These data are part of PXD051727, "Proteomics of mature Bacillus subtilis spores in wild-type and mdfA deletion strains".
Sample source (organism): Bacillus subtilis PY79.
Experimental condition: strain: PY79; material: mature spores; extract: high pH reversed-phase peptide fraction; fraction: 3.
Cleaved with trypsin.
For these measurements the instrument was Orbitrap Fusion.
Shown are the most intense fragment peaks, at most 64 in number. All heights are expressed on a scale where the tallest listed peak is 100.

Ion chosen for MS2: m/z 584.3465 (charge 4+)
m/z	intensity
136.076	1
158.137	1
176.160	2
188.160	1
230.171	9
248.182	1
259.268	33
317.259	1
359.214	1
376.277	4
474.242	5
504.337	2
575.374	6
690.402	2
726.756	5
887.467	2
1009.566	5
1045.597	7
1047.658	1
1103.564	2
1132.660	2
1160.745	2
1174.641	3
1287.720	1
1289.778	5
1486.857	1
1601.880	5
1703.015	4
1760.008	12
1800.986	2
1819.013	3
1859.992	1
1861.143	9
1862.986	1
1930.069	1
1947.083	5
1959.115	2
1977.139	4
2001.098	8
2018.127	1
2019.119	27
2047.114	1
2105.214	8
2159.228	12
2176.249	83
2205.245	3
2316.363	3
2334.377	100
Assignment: [TMT6plex]-EDVK[TMT6plex]DELK[TMT6plex]DAQK[TMT6plex]
Estimated probability: 99%
Modified residues: a TMT 6/10/11-plex tag on the N-terminus, a TMT 6/10/11-plex tag on K4, a TMT 6/10/11-plex tag on K8 and a TMT 6/10/11-plex tag on K12
Chemical formula: C91[13C]16H180N20[15N]4O32
Precursor error: -1.9 ppm
Explained intensity: 43%
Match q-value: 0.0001
Source protein: Uncharacterized protein YtxH (ytxH, P40780)
Neutral mass: 2333.357 Da
Interpreted peaks:
136.076	1	n/a
158.137	1	n/a
176.160	2	n/a
188.160	1	n/a
230.171	9	tag ion
248.182	1	n/a
259.268	33	n/a
317.259	1	n/a
359.214	1	b1
376.277	4	y1
474.242	5	b2
504.337	2	y2
575.374	6	y3
690.402	2	y4
726.756	5	n/a
887.467	2	n/a
1009.566	5	n/a
1045.597	7	b5
1047.658	1	y5
1103.564	2	n/a
1132.660	2	n/a
1160.745	2	y6
1174.641	3	b6
1287.720	1	b7
1289.778	5	y7
1486.857	1	n/a
1601.880	5	n/a
1703.015	4	n/a
1760.008	12	b9
1800.986	2	n/a
1819.013	3	n/a
1859.992	1	n/a
1861.143	9	y10
1862.986	1	n/a
1930.069	1	n/a
1947.083	5	n/a
1959.115	2	b11
1977.139	4	n/a
2001.098	8	n/a
2018.127	1	n/a
2019.119	27	n/a
2047.114	1	n/a
2105.214	8	n/a
2159.228	12	n/a
2176.249	83	n/a
2205.245	3	n/a
2316.363	3	n/a
2334.377	100	precursor